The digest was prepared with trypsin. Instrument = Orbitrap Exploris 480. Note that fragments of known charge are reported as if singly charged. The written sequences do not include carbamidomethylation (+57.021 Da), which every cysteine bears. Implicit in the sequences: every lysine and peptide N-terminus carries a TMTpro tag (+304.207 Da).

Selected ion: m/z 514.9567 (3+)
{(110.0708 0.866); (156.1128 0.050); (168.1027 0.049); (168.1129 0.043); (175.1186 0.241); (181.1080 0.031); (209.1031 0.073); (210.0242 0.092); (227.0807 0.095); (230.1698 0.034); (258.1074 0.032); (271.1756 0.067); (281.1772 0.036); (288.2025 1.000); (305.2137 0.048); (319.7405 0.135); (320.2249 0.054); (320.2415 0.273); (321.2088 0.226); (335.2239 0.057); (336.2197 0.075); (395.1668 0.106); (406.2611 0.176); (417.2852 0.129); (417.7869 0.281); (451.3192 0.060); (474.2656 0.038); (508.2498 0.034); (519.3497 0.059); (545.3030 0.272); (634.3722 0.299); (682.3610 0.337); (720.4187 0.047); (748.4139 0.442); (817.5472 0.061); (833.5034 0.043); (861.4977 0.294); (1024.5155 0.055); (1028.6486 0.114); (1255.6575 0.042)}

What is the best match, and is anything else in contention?
TIDNLHAADIR, probability 0.99

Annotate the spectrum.
110.0708,imm H
175.1186,y(1)
181.1080,HA-CO internal
209.1031,HA internal
258.1074,AAD internal
271.1756,y(2)-NH3
288.2025,y(2)
305.2137,whole tag
395.1668,HAAD internal
406.2611,b(1)
474.2656,y(4)
519.3497,b(2)
545.3030,y(5)
634.3722,b(3)
682.3610,y(6)
720.4187,a(4)
748.4139,b(4)
833.5034,a(5)
861.4977,b(5)
1024.5155,y(9)
1255.6575,b(9)

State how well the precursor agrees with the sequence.
Theoretical m/z 514.9568; mass error -0.2 ppm.